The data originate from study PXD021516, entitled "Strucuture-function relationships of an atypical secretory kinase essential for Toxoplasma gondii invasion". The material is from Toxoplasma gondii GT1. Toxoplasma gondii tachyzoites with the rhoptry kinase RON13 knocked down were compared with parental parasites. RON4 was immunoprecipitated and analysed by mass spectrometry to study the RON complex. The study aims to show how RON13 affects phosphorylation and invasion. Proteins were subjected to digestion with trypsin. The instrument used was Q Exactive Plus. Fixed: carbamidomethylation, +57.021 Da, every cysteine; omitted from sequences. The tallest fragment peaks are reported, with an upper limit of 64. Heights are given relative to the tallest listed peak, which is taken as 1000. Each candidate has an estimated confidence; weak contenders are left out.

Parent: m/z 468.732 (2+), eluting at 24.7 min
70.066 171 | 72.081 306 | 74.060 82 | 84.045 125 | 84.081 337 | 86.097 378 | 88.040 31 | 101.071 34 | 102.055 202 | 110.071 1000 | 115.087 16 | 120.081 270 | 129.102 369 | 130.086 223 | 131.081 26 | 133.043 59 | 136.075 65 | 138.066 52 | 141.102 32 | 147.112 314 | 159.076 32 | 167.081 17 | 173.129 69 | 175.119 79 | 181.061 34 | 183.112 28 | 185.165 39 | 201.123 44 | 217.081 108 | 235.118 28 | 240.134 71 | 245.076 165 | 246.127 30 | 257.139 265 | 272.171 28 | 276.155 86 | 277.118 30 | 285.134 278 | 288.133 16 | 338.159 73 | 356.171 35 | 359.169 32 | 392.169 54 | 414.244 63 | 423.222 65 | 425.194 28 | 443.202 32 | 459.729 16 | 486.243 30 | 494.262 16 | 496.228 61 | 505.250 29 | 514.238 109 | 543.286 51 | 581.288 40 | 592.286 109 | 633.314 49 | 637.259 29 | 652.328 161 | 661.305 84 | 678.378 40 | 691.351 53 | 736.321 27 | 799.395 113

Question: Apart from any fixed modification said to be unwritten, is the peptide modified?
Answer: None to report.

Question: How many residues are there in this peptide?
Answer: The peptide has 8 residues.

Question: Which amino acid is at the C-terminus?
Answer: Lysine (K).

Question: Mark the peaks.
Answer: 147.112: y1, 276.155: y2, 423.222: y3, 494.262: y4, 581.288: y5, 652.328: y6, 799.395: y7, 285.134: b2, 356.171: b3, 443.202: b4, 514.238: b5, 661.305: b6, 129.102: y1-H2O, 130.086: y1-NH3, 338.159: b3-H2O, 425.194: b4-H2O, 496.228: b5-H2O, 257.139: a2, 486.243: a5, 633.314: a6, 459.729: prec-H2O^2+, 131.081: int. AS-CO, 159.076: int. AS, 277.118: int. FE, 84.045: Imm-E-H2O, 84.081: Imm-K-NH3, 102.055: Imm-E, 110.071: Imm-H, 120.081: Imm-F

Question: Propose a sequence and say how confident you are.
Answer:
* HFASAFEK [99%]

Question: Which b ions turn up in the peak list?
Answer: b2, b3, b4, b5 and b6.

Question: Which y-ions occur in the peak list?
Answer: y1, y2, y3, y4, y5, y6 and y7.